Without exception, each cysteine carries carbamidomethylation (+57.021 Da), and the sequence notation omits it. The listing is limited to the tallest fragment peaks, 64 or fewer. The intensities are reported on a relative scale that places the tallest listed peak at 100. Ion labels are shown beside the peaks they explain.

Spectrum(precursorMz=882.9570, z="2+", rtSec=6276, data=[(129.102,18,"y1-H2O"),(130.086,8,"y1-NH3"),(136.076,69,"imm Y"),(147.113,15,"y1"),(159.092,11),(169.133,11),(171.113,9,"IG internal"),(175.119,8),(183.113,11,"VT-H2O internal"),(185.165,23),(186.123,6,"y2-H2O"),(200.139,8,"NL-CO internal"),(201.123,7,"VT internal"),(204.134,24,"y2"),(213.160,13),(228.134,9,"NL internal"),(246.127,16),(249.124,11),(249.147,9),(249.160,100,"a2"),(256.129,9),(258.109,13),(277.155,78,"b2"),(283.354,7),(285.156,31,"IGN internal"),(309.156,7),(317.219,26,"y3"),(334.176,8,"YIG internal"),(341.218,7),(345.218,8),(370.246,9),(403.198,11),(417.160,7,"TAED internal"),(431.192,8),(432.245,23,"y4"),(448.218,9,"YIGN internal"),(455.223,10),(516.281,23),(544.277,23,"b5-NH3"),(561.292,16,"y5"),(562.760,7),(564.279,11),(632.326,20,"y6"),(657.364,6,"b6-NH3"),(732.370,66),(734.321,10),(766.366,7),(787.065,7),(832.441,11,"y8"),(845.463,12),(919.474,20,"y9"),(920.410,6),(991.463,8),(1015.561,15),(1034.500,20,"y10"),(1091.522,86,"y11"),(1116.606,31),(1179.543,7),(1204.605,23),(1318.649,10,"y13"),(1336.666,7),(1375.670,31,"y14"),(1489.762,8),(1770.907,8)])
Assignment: LYIGNLGDSVTAEDLGK (near certain)
Mods: none; Molecular formula: C77H125N19O28; Calculated monoisotopic mass: 1763.8941 Da; Observed mass: 1763.899 Da; Stretches of unproven order: L1-Y2, N5-L6, V10-T11

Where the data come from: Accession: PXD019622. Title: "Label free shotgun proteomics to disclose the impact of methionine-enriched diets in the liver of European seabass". The sample was taken from Dicentrarchus labrax. Sample conditions: material: liver; time: 85 days of feeding. Proteolytic enzyme: trypsin. What were the spectra measured on? Q Exactive.